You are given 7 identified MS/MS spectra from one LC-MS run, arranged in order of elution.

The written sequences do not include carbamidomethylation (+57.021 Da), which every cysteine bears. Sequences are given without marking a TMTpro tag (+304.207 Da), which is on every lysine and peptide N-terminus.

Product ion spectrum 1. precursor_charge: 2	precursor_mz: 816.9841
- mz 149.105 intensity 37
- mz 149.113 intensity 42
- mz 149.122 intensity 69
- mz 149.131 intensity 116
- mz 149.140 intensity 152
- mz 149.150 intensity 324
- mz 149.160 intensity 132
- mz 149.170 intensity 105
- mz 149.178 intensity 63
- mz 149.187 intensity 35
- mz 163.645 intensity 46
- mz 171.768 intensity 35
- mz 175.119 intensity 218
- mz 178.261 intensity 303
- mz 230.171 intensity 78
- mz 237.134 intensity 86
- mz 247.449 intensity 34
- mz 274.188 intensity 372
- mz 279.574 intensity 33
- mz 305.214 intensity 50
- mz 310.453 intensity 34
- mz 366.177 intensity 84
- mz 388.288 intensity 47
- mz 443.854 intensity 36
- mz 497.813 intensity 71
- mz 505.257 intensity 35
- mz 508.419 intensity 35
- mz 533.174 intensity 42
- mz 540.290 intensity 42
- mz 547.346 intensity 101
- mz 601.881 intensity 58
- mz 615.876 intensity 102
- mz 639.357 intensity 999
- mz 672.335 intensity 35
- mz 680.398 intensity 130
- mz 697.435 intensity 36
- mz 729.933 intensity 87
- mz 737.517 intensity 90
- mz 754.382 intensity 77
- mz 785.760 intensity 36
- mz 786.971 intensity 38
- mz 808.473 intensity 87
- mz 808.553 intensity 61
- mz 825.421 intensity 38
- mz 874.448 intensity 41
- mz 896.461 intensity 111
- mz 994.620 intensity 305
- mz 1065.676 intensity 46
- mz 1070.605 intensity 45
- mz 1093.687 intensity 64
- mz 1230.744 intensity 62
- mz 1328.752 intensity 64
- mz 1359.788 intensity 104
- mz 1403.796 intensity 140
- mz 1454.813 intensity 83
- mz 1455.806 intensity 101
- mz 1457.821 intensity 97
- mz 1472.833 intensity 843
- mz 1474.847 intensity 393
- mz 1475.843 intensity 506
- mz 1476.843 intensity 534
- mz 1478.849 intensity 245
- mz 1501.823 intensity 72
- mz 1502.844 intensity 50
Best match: KAADVHEVR
Match probability: 90%
Monoisotopic mass: 1631.9604 Da; Cleavages seen: 8 of 8; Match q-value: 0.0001; Order taken from the database: none
Identified fragments: 175.119 = y1; 274.188 = y2; 540.290 = y4; 639.357 = y5; 754.382 = y6; 825.421 = y7; 896.461 = y8; 737.517 = b1; 808.553 = b2; 994.620 = b4; 497.813 = b4^2; 1093.687 = b5; 547.346 = b5^2; 1230.744 = b6; 615.876 = b6^2; 1359.788 = b7; 680.398 = b7^2; 729.933 = b8^2; 808.473 = prec-17^2; 366.177 = int(VHE); 305.214 = tag ion

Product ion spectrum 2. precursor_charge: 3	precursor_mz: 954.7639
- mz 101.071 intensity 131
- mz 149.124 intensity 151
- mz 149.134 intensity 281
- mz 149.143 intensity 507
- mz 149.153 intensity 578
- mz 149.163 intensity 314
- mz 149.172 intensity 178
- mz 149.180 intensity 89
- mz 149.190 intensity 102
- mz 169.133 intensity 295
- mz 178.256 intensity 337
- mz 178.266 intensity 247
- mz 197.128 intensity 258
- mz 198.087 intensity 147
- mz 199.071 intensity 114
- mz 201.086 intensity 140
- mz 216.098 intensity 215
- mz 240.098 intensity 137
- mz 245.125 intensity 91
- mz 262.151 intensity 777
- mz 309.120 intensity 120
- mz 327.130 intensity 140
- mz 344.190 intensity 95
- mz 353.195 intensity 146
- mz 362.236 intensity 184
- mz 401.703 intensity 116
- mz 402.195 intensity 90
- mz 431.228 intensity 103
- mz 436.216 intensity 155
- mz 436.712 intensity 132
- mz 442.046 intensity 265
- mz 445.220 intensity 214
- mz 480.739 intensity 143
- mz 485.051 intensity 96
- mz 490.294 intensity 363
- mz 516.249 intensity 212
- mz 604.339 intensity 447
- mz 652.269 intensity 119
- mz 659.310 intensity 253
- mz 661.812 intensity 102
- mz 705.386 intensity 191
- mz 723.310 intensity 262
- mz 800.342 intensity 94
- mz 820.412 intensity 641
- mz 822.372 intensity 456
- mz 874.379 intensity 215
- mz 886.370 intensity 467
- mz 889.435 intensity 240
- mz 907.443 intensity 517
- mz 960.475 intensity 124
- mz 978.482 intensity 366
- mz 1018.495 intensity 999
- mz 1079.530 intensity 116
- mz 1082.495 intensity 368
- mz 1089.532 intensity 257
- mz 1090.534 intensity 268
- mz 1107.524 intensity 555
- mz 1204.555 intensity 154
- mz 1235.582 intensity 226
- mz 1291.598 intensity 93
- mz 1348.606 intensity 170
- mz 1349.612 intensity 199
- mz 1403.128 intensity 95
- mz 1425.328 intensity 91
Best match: GQNTDSAEQSQGSDAPVYAM[+15.9949]QDSR
Match probability: 99%
Monoisotopic mass: 2861.2694 Da; Cleavages seen: 14 of 23; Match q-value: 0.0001; Order taken from the database: S10-A15, P16-V17, M20-D22, S23-R24
Identified fragments: 262.151 = y2; 652.269 = y5; 723.310 = y6; 886.370 = y7; 1082.495 = y9; 362.236 = b1; 490.294 = b2; 604.339 = b3; 705.386 = b4; 820.412 = b5; 907.443 = b6; 978.482 = b7; 1107.524 = b8; 1235.582 = b9; 245.125 = y2-17; 659.310 = y6-64; 822.372 = y7-64; 1018.495 = y9-64; 1089.532 = y10-64; 1204.555 = y11-64; 1291.598 = y12-64; 1348.606 = y13-64; 889.435 = b6-18; 960.475 = b7-18; 1079.530 = a8; 431.228 = int(APVY); 101.071 = Imm-Q; 1090.534 = y10-64 M+1; 1349.612 = y13-64 M+1

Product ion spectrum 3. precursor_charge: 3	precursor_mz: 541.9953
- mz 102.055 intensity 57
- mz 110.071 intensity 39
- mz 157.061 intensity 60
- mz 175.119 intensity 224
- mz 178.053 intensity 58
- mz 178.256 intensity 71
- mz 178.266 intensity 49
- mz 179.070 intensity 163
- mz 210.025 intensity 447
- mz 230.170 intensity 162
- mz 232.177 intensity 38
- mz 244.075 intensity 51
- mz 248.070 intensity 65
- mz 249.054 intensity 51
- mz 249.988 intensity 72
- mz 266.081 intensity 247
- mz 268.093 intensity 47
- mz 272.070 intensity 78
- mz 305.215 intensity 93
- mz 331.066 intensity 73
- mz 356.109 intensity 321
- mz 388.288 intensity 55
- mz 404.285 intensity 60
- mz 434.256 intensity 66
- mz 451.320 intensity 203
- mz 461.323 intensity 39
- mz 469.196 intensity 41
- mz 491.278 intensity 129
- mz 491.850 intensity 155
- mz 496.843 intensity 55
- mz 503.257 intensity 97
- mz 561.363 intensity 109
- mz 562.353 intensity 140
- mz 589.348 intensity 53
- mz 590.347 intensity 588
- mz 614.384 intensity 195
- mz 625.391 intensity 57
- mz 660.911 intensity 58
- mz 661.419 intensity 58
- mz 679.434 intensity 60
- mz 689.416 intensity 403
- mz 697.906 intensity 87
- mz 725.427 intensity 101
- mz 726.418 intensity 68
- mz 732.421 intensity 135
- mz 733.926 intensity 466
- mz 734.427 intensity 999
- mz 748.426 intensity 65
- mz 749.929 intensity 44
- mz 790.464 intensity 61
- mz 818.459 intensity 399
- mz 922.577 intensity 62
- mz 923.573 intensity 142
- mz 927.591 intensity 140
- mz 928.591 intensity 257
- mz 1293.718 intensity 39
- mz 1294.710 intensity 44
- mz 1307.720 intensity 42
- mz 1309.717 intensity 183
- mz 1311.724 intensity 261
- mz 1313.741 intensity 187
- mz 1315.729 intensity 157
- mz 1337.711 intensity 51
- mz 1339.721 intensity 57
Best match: AKLAEQAER
Match probability: 90%
Monoisotopic mass: 1622.9601 Da; Cleavages seen: 6 of 8; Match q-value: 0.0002; Order taken from the database: A1-L3
Identified fragments: 175.119 = y1; 503.257 = y4; 461.323 = b3^2; 496.843 = b4^2; 561.363 = b5^2; 625.391 = b6^2; 660.911 = b7^2; 725.427 = b8^2; 102.055 = Imm-E; 305.215 = tag ion

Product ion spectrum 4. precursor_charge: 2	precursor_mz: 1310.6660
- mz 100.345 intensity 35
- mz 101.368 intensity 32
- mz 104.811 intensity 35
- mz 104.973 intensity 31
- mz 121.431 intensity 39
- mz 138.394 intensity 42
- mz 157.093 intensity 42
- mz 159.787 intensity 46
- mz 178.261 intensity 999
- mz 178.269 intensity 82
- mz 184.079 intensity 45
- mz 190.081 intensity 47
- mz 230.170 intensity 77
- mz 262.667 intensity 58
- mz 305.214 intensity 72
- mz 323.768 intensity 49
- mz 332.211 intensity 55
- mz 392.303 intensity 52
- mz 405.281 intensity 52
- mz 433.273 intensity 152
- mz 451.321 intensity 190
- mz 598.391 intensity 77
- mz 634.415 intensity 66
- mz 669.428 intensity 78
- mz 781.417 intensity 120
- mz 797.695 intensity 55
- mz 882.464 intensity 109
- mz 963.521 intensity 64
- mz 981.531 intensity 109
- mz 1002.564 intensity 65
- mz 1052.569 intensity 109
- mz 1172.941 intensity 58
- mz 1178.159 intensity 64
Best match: QYGQTVATYESCSTAAFK
Match probability: 90%
Monoisotopic mass: 2619.3136 Da; Cleavages seen: 8 of 17; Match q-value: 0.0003; Order taken from the database: Y2-Q4, T8-A15
Identified fragments: 451.321 = y1; 598.391 = y2; 669.428 = y3; 433.273 = b1; 781.417 = b4; 882.464 = b5; 981.531 = b6; 1052.569 = b7; 963.521 = b6-18; 405.281 = a1; 305.214 = tag ion

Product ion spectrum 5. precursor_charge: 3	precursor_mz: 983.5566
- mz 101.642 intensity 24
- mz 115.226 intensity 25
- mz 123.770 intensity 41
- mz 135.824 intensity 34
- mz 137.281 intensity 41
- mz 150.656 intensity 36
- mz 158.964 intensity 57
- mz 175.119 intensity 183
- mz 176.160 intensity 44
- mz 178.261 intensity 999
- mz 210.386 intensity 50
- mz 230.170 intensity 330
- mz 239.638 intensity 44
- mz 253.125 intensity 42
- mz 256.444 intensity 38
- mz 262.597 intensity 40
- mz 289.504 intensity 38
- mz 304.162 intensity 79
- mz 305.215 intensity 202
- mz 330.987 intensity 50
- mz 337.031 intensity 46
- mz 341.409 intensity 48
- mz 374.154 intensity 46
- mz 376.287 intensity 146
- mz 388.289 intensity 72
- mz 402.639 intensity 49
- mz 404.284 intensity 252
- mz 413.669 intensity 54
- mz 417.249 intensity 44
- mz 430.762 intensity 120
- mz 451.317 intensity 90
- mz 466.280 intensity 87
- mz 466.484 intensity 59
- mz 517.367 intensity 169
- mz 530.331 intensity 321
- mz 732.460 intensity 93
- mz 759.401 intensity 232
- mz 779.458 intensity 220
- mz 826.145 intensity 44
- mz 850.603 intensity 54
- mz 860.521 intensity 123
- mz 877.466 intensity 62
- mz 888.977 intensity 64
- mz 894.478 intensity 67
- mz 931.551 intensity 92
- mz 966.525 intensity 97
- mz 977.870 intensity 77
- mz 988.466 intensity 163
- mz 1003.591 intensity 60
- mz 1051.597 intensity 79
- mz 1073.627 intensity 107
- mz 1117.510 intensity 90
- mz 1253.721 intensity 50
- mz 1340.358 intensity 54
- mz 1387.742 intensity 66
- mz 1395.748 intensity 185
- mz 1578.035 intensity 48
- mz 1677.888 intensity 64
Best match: VLSQQAAAVVKQEGGDNDLIER
Match probability: 90%
Monoisotopic mass: 2947.6224 Da; Cleavages seen: 15 of 21; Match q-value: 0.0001; Order taken from the database: S3-Q4, K11-Q12, G14-D16, N17-D18
Identified fragments: 175.119 = y1; 304.162 = y2; 417.249 = y3; 530.331 = y4; 759.401 = y6; 988.466 = y9; 1117.510 = y10; 1677.888 = y12; 888.977 = y13^2; 404.284 = b1; 517.367 = b2; 732.460 = b4; 860.521 = b5; 931.551 = b6; 1073.627 = b8; 376.287 = a1; 977.870 = prec-17^3; 305.215 = tag ion

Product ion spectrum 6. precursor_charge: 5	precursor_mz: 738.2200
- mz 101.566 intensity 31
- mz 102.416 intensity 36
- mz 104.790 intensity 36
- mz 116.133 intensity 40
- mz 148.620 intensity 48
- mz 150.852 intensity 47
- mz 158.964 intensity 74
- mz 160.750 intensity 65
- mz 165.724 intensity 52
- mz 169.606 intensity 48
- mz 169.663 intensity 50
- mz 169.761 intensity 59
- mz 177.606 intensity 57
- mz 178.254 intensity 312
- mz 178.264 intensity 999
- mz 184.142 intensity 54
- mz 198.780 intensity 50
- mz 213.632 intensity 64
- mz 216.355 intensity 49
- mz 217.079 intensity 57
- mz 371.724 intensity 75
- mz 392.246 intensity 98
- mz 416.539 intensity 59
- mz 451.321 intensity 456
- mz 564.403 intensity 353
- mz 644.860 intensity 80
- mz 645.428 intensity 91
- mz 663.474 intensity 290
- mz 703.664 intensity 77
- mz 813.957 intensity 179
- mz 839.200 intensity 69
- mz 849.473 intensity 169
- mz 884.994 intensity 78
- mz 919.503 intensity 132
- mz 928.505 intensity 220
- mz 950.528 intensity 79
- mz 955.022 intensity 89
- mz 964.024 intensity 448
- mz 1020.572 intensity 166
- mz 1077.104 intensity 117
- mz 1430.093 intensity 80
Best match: SPASIEELRPLEAASAILSQADNEQVVLK
Match probability: 90%
Monoisotopic mass: 3686.0388 Da; Cleavages seen: 11 of 28; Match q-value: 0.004; Order taken from the database: P2-E12, S19-V26
Identified fragments: 451.321 = y1; 564.403 = y2; 663.474 = y3; 392.246 = b1; 813.957 = b12^2; 849.473 = b13^2; 884.994 = b14^2; 928.505 = b15^2; 964.024 = b16^2; 1020.572 = b17^2; 1077.104 = b18^2; 919.503 = b15-18^2; 955.022 = b16-18^2

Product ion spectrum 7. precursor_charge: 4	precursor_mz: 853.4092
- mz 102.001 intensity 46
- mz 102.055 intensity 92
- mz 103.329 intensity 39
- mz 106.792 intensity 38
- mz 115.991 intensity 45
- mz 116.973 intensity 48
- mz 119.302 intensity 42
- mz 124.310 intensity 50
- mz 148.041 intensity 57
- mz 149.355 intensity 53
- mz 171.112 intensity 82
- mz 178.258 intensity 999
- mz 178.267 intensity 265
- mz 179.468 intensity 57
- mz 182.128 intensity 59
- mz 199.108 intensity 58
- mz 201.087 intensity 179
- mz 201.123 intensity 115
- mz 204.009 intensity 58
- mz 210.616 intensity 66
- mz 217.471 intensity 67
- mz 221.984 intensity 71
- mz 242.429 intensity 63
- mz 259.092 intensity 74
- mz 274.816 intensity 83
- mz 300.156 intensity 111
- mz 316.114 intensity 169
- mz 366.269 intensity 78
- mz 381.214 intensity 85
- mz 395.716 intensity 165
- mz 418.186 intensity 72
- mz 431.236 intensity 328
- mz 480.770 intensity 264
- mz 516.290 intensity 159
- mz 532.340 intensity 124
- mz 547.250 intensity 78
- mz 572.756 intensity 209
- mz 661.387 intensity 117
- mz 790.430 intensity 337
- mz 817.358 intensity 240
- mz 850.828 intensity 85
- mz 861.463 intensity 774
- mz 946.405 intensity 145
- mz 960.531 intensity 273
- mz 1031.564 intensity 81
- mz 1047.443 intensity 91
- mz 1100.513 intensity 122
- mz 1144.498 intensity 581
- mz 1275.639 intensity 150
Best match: NLEEAVAEDLAEVLGSEEPTEGDVQCM[+15.9949]R
Match probability: 90%
Monoisotopic mass: 3409.5826 Da; Cleavages seen: 7 of 27; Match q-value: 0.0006; Order taken from the database: N1-L2, E8-D9, L10-R28
Identified fragments: 532.340 = b2; 661.387 = b3; 790.430 = b4; 861.463 = b5; 960.531 = b6; 1031.564 = b7; 1275.639 = b9; 418.186 = y3-64; 817.358 = y7-64; 946.405 = y8-64; 1144.498 = y10-64; 300.156 = int(EAV); 316.114 = int(AED); 102.055 = Imm-E

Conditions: The sample was taken from Mus musculus. Conditions of this sample: material: heart. Cleavage enzyme: trypsin. Run on Orbitrap Fusion Lumos, fragmented with HCD.